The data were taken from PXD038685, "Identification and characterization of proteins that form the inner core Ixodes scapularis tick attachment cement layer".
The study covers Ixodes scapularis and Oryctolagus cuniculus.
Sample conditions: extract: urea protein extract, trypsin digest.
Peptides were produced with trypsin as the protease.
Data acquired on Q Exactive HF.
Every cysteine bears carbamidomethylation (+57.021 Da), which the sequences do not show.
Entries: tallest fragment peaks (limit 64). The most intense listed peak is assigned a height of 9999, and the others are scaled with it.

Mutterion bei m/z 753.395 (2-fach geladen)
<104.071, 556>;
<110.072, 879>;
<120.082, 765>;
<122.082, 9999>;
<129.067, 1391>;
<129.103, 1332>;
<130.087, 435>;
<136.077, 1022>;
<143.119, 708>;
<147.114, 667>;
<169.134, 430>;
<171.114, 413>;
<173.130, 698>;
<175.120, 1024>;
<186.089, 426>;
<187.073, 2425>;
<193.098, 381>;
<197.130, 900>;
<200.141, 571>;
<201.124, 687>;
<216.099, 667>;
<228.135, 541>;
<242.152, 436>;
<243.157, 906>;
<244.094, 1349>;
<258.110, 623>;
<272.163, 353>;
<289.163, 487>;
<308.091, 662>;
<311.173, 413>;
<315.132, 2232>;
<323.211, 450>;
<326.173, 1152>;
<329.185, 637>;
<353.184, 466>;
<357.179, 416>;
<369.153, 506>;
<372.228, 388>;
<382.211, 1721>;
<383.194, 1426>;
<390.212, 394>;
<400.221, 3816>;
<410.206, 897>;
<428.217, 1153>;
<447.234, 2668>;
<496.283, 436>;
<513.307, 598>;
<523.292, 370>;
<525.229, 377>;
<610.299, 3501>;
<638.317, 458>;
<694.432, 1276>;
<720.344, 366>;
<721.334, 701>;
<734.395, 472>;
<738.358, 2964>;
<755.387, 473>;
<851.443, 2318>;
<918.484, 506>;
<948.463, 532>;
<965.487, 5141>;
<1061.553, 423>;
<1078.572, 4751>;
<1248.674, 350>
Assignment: AGEGIINLQYGTNR
Chance of being right: 99%
Calculated monoisotopic mass: 1504.7634 Da
Backbone bonds with an ion: 12 of 13
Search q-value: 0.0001
Precursor neutral mass: 1504.775 Da
Matched peaks:
m/z 129.067: b2
m/z 136.077: immonium Y
m/z 143.119: int GI-CO
m/z 171.114: int GI
m/z 175.120: y1
m/z 187.073: int GE
m/z 200.141: int IN-CO
m/z 216.099: int TN
m/z 228.135: int IN
m/z 242.152: int LQ
m/z 244.094: int GEG
m/z 258.110: b3
m/z 289.163: y2
m/z 315.132: b4
m/z 357.179: int GEGI
m/z 390.212: y3
m/z 400.221: a5
m/z 410.206: b5-H2O
m/z 428.217: b5
m/z 447.234: y4
m/z 523.292: b6-H2O
m/z 610.299: y5
m/z 638.317: b7-NH3
m/z 720.344: y6-H2O
m/z 721.334: y6-NH3
m/z 738.358: y6
m/z 851.443: y7
m/z 948.463: y8-NH3
m/z 965.487: y8
m/z 1061.553: y9-NH3
m/z 1078.572: y9
m/z 1248.674: y11